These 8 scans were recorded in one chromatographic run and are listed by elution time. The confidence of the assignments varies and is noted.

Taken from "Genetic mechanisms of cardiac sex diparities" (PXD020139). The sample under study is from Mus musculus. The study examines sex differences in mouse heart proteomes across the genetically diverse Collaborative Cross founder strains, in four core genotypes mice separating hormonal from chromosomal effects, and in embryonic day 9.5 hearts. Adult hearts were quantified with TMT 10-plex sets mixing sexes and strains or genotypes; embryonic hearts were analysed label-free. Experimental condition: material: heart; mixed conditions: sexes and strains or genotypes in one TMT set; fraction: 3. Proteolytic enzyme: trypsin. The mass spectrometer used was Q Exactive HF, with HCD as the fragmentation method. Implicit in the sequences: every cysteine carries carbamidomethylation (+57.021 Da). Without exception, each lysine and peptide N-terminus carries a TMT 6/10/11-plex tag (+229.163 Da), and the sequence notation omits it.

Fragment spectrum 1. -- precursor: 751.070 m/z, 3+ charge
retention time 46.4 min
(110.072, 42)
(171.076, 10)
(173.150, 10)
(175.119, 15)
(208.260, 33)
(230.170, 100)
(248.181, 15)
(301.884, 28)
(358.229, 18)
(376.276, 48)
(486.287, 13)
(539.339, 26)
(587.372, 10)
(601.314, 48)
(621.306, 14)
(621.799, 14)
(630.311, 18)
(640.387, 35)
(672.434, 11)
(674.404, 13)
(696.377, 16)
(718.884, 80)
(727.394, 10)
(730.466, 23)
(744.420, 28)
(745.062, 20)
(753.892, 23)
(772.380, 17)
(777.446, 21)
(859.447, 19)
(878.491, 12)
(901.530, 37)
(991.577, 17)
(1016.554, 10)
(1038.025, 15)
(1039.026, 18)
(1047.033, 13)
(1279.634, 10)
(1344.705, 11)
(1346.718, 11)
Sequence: SVGRDDREDITHTYK as its M+1 isotope
Probability correct: 99%
Calculated mass: 2249.1806 Da
Assignments:
(110.072, 42) imm H
(171.076, 10) unassigned
(173.150, 10) unassigned
(175.119, 15) unassigned
(208.260, 33) unassigned
(230.170, 100) whole tag
(248.181, 15) unassigned
(301.884, 28) unassigned
(358.229, 18) unassigned
(376.276, 48) y1
(486.287, 13) unassigned
(539.339, 26) y2
(587.372, 10) unassigned
(601.314, 48) unassigned
(621.306, 14) b9-H2O(2+)
(621.799, 14) b9-NH3(2+)
(630.311, 18) b9(2+)
(640.387, 35) y3
(672.434, 11) unassigned
(674.404, 13) unassigned
(696.377, 16) y9(2+)
(718.884, 80) unassigned
(727.394, 10) b5-NH3
(730.466, 23) unassigned
(744.420, 28) b5
(745.062, 20) prec-NH3(3+)
(753.892, 23) y10(2+)
(772.380, 17) unassigned
(777.446, 21) y4
(859.447, 19) b6
(878.491, 12) y5
(901.530, 37) unassigned
(991.577, 17) y6
(1016.554, 10) unassigned
(1038.025, 15) unassigned
(1039.026, 18) unassigned
(1047.033, 13) unassigned
(1279.634, 10) unassigned
(1344.705, 11) unassigned
(1346.718, 11) unassigned

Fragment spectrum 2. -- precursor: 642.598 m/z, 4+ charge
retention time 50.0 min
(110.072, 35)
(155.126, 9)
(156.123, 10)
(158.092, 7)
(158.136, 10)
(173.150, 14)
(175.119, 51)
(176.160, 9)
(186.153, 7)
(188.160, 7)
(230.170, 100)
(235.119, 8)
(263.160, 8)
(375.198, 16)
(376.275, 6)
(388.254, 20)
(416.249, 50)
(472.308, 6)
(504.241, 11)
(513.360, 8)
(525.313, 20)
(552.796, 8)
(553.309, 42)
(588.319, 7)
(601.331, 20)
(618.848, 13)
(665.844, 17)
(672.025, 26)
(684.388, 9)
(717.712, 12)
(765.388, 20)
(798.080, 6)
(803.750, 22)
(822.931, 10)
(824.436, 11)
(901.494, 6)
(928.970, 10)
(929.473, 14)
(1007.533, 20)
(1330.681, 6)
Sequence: WHPDKNPENKEEAER as its M+1 isotope
Probability correct: 99%
Calculated mass: 2565.3544 Da
Assignments:
(110.072, 35) imm H
(155.126, 9) unassigned
(156.123, 10) unassigned
(158.092, 7) y1-NH3
(158.136, 10) unassigned
(173.150, 14) unassigned
(175.119, 51) y1
(176.160, 9) unassigned
(186.153, 7) unassigned
(188.160, 7) unassigned
(230.170, 100) whole tag
(235.119, 8) int(HP)
(263.160, 8) unassigned
(375.198, 16) y3
(376.275, 6) unassigned
(388.254, 20) a1
(416.249, 50) b1
(472.308, 6) int(KN)
(504.241, 11) y4
(513.360, 8) unassigned
(525.313, 20) a2
(552.796, 8) y7(2+)
(553.309, 42) b2
(588.319, 7) unassigned
(601.331, 20) y11(3+)
(618.848, 13) b6(2+)
(665.844, 17) y9(2+)
(672.025, 26) y13(3+)
(684.388, 9) int(PDKN)
(717.712, 12) y14(3+)
(765.388, 20) b4
(798.080, 6) unassigned
(803.750, 22) unassigned
(822.931, 10) unassigned
(824.436, 11) unassigned
(901.494, 6) y11(2+)
(928.970, 10) unassigned
(929.473, 14) unassigned
(1007.533, 20) y13(2+)
(1330.681, 6) y9

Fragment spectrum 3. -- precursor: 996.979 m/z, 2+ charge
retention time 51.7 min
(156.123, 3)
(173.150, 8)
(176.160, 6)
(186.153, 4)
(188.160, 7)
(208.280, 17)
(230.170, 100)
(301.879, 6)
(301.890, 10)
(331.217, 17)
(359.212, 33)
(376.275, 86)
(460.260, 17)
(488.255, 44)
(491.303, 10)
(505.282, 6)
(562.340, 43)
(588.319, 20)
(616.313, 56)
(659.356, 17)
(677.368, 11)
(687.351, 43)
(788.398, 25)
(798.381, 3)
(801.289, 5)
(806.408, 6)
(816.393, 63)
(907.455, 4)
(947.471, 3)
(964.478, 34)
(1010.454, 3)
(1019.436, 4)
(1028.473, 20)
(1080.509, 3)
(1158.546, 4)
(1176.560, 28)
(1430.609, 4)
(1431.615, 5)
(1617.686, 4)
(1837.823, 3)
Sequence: EEQAEPDGTEDADK as its M+1 isotope
Probability correct: 99%
Calculated mass: 1990.9373 Da
Assignments:
(156.123, 3) unassigned
(173.150, 8) unassigned
(176.160, 6) unassigned
(186.153, 4) unassigned
(188.160, 7) unassigned
(208.280, 17) unassigned
(230.170, 100) whole tag
(301.879, 6) unassigned
(301.890, 10) unassigned
(331.217, 17) a1
(359.212, 33) b1
(376.275, 86) y1
(460.260, 17) a2
(488.255, 44) b2
(491.303, 10) y2
(505.282, 6) unassigned
(562.340, 43) y3
(588.319, 20) a3
(616.313, 56) b3
(659.356, 17) y4-H2O
(677.368, 11) y4
(687.351, 43) b4
(788.398, 25) y5-H2O
(798.381, 3) b5-H2O
(801.289, 5) unassigned
(806.408, 6) y5
(816.393, 63) b5
(907.455, 4) y6
(947.471, 3) unassigned
(964.478, 34) y7
(1010.454, 3) b7-H2O
(1019.436, 4) unassigned
(1028.473, 20) b7
(1080.509, 3) unassigned
(1158.546, 4) y9-H2O
(1176.560, 28) y9
(1430.609, 4) b11
(1431.615, 5) b11+i
(1617.686, 4) unassigned
(1837.823, 3) unassigned

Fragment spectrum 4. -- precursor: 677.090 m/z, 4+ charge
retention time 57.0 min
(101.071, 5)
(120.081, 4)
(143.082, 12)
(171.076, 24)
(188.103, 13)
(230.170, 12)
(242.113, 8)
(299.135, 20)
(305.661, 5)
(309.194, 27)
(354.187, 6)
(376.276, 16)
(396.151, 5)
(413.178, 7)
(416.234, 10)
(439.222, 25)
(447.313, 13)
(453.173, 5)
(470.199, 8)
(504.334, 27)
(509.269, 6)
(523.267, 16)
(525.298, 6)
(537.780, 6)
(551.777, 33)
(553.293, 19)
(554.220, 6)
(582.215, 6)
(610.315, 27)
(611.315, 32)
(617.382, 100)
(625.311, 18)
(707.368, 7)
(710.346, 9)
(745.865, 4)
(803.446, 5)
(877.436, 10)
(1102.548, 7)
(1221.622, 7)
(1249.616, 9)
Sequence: GEHGPP(ox)GPAGFP(ox)GAP(ox)GQNGEP(ox)GAK
Probability correct: 75%
Assignments:
(101.071, 5) imm Q
(120.081, 4) imm F
(143.082, 12) int(P(ox)G-CO)
(171.076, 24) int(P(ox)G)
(188.103, 13) unassigned
(230.170, 12) whole tag
(242.113, 8) int(P(ox)GA)
(299.135, 20) int(P(ox)GQ)
(305.661, 5) b4(2+)
(309.194, 27) y4(2+)
(354.187, 6) b5(2+)
(376.276, 16) y1
(396.151, 5) unassigned
(413.178, 7) int(P(ox)GQN)
(416.234, 10) b2
(439.222, 25) b7(2+)
(447.313, 13) y2
(453.173, 5) unassigned
(470.199, 8) int(P(ox)GQNG)
(504.334, 27) y3
(509.269, 6) unassigned
(523.267, 16) b9(2+)
(525.298, 6) a3
(537.780, 6) unassigned
(551.777, 33) b10(2+)
(553.293, 19) b3
(554.220, 6) unassigned
(582.215, 6) unassigned
(610.315, 27) b4
(611.315, 32) unassigned
(617.382, 100) y4
(625.311, 18) b11(2+)
(707.368, 7) b5
(710.346, 9) b13(2+)
(745.865, 4) b14(2+)
(803.446, 5) y6
(877.436, 10) b7
(1102.548, 7) b10
(1221.622, 7) a11
(1249.616, 9) b11

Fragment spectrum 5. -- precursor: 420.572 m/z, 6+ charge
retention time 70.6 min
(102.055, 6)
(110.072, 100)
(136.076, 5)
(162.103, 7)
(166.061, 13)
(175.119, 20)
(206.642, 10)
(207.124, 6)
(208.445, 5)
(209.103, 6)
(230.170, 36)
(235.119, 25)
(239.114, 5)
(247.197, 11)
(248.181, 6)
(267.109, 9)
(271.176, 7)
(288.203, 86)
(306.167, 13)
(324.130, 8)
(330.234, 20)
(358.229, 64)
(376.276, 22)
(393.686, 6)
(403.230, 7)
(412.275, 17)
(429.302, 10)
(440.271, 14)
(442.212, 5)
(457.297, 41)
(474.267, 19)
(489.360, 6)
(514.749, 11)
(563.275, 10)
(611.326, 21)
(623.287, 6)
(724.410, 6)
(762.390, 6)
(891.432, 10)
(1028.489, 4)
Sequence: QVVPHEHRPEIELLHADLR as its M+1 isotope
Probability correct: 90%
Calculated mass: 2516.3815 Da
Assignments:
(102.055, 6) imm E
(110.072, 100) imm H
(136.076, 5) unassigned
(162.103, 7) unassigned
(166.061, 13) unassigned
(175.119, 20) y1
(206.642, 10) unassigned
(207.124, 6) int(PH-CO)
(208.445, 5) unassigned
(209.103, 6) int(HA)
(230.170, 36) whole tag
(235.119, 25) int(PH)
(239.114, 5) int(HE-CO)
(247.197, 11) unassigned
(248.181, 6) unassigned
(267.109, 9) int(HE)
(271.176, 7) y2-NH3
(288.203, 86) y2
(306.167, 13) y5(2+)
(324.130, 8) int(HAD)
(330.234, 20) a1
(358.229, 64) b1
(376.276, 22) unassigned
(393.686, 6) unassigned
(403.230, 7) y3
(412.275, 17) unassigned
(429.302, 10) a2
(440.271, 14) b2-NH3
(442.212, 5) unassigned
(457.297, 41) b2
(474.267, 19) y4
(489.360, 6) unassigned
(514.749, 11) unassigned
(563.275, 10) unassigned
(611.326, 21) y5
(623.287, 6) unassigned
(724.410, 6) y6
(762.390, 6) unassigned
(891.432, 10) unassigned
(1028.489, 4) unassigned

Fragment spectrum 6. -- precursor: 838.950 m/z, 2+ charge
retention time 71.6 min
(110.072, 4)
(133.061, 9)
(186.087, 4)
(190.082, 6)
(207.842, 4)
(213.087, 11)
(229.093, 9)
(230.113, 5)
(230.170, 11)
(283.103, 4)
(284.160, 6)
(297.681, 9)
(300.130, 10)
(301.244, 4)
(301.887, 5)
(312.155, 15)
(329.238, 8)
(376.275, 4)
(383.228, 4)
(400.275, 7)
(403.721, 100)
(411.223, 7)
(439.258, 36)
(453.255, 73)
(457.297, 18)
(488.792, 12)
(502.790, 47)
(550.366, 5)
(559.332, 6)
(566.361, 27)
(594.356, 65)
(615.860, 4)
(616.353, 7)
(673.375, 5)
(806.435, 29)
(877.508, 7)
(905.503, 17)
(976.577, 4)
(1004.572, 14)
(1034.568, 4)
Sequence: VAGHPDVVINNAAGN
Probability correct: 99%
Calculated mass: 1675.8845 Da
Assignments:
(110.072, 4) imm H
(133.061, 9) y1
(186.087, 4) int(NA)
(190.082, 6) y2
(207.842, 4) unassigned
(213.087, 11) int(PD)
(229.093, 9) int(NN)
(230.113, 5) unassigned
(230.170, 11) whole tag
(283.103, 4) unassigned
(284.160, 6) unassigned
(297.681, 9) unassigned
(300.130, 10) int(NNA)
(301.244, 4) a1
(301.887, 5) unassigned
(312.155, 15) int(PDV)
(329.238, 8) b1
(376.275, 4) unassigned
(383.228, 4) unassigned
(400.275, 7) b2
(403.721, 100) unassigned
(411.223, 7) int(PDVV)
(439.258, 36) unassigned
(453.255, 73) b7(2+)
(457.297, 18) b3
(488.792, 12) unassigned
(502.790, 47) b8(2+)
(550.366, 5) unassigned
(559.332, 6) b9(2+)
(566.361, 27) a4
(594.356, 65) b4
(615.860, 4) unassigned
(616.353, 7) b10(2+)
(673.375, 5) b11(2+)
(806.435, 29) b6
(877.508, 7) a7
(905.503, 17) b7
(976.577, 4) a8
(1004.572, 14) b8
(1034.568, 4) unassigned

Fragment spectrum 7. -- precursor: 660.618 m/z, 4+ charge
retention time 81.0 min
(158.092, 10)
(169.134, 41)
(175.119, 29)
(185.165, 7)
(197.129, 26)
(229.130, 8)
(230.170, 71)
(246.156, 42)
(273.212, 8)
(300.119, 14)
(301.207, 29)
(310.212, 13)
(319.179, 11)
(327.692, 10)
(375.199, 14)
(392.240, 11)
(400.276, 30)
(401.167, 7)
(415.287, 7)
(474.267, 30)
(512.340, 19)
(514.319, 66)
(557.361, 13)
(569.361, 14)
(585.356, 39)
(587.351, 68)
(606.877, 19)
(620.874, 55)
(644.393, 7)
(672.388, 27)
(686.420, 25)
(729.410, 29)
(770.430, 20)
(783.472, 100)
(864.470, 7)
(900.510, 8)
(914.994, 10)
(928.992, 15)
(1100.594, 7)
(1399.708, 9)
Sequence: AVNASGPGKPSDTSEPVLVEAR
Probability correct: 99%
Calculated mass: 2638.4332 Da
Assignments:
(158.092, 10) y1-NH3
(169.134, 41) int(PV-CO)
(175.119, 29) y1
(185.165, 7) unassigned
(197.129, 26) int(PV)
(229.130, 8) y2-NH3
(230.170, 71) whole tag
(246.156, 42) y2
(273.212, 8) a1
(300.119, 14) int(PSD)
(301.207, 29) b1
(310.212, 13) int(PVL)
(319.179, 11) unassigned
(327.692, 10) unassigned
(375.199, 14) y3
(392.240, 11) y7(2+)
(400.276, 30) b2
(401.167, 7) int(PSDT)
(415.287, 7) int(GK)
(474.267, 30) y4
(512.340, 19) int(PGK)
(514.319, 66) b3
(557.361, 13) a4
(569.361, 14) int(GPGK)
(585.356, 39) b4
(587.351, 68) y5
(606.877, 19) unassigned
(620.874, 55) b9(2+)
(644.393, 7) a5
(672.388, 27) b5
(686.420, 25) y6
(729.410, 29) b6
(770.430, 20) b12(2+)
(783.472, 100) y7
(864.470, 7) b14(2+)
(900.510, 8) unassigned
(914.994, 10) unassigned
(928.992, 15) b15(2+)
(1100.594, 7) y10
(1399.708, 9) y13

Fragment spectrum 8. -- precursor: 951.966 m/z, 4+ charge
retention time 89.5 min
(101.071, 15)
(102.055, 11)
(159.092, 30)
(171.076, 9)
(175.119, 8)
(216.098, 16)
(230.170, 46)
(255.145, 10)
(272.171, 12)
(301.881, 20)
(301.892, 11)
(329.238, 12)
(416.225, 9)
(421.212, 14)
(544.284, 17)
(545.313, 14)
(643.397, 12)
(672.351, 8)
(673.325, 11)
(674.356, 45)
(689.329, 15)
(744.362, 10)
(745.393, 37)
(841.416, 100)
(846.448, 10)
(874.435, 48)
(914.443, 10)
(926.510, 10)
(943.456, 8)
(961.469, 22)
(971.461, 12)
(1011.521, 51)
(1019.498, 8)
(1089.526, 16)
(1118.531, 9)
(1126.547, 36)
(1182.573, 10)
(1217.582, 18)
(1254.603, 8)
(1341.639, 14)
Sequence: VSEEAESQQWDTSKGDQVSQN(deam)GLPAEQGSPR as its M+1 isotope
Probability correct: 90%
Calculated mass: 3802.8288 Da
Assignments:
(101.071, 15) imm Q
(102.055, 11) imm E
(159.092, 30) imm W
(171.076, 9) unassigned
(175.119, 8) y1
(216.098, 16) int(SQ)
(230.170, 46) whole tag
(255.145, 10) y2-NH3
(272.171, 12) y2
(301.881, 20) unassigned
(301.892, 11) unassigned
(329.238, 12) b1
(416.225, 9) y4
(421.212, 14) y8(2+)
(544.284, 17) y5
(545.313, 14) b3
(643.397, 12) unassigned
(672.351, 8) unassigned
(673.325, 11) y6
(674.356, 45) b4
(689.329, 15) unassigned
(744.362, 10) y7
(745.393, 37) b5
(841.416, 100) y8
(846.448, 10) unassigned
(874.435, 48) b6
(914.443, 10) unassigned
(926.510, 10) unassigned
(943.456, 8) b7-H2O
(961.469, 22) b7
(971.461, 12) unassigned
(1011.521, 51) y10
(1019.498, 8) unassigned
(1089.526, 16) b8
(1118.531, 9) b16(2+)
(1126.547, 36) y11
(1182.573, 10) b17(2+)
(1217.582, 18) b9
(1254.603, 8) y12
(1341.639, 14) y13